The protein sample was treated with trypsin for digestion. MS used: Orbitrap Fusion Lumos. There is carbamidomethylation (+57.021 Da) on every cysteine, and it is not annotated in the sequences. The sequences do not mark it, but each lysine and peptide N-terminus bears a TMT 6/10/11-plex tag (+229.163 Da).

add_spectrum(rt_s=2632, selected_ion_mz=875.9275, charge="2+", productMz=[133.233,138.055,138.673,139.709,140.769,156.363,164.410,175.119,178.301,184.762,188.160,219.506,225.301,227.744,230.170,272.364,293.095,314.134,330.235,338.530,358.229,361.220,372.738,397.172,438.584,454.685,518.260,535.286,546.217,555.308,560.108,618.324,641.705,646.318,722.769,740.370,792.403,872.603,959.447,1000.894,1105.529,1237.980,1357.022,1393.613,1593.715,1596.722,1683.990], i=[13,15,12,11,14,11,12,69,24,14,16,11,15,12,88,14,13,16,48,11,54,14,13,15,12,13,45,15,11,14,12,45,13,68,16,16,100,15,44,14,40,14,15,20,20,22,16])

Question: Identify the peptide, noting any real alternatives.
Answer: QCQPTDTVCASVR
ID confidence: 99%

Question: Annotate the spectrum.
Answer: 175.119 y1, 230.170 cleaved tag, 314.134 internal-PTD, 330.235 a1, 358.229 b1, 361.220 y3, 518.260 b2, 618.324 a3, 646.318 b3, 792.403 y7, 959.447 b6, 1105.529 y10, 1393.613 y12

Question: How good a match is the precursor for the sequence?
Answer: Since the calculated m/z is 875.9243, the error works out to +3.6 ppm.

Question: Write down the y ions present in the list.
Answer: y1, y3, y7, y10 and y12.

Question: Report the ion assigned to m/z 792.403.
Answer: The signal at m/z 792.403 is annotated y7: the last 7 residues (TVCASVR), charge 1+.